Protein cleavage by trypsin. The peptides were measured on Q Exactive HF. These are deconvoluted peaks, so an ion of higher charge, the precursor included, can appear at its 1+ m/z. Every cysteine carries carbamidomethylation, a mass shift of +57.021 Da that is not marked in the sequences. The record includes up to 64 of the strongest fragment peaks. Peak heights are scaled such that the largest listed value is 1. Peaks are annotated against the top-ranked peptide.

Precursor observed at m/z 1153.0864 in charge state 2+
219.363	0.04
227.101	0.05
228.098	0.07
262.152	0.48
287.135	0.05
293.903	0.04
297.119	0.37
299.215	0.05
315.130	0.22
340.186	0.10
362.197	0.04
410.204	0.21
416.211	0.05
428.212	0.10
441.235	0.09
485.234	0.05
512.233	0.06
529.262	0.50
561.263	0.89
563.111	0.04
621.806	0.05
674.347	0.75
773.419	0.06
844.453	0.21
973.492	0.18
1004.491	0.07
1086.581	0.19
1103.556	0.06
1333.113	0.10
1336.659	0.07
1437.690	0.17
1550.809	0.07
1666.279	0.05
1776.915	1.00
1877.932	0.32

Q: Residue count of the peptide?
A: Residue count: 21.

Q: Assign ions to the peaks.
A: 262.15 y2, 561.26 y5, 674.35 y6, 773.42 y7, 844.45 y8, 973.49 y9, 1086.58 y10, 1550.81 y14, 1776.92 y16, 228.10 b2, 315.13 b3, 428.21 b4, 529.26 b5, 297.12 b3-H2O, 410.20 b4-H2O, 512.23 b5-NH3, 287.14 a3, 227.10 internal-PE, 340.19 internal-PEL, 416.21 internal-NSLT, 441.24 internal-LTPE

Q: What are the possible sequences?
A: [Acetyl]-ANSLTPELTSYLEAVLPSDSR (prob. 99%)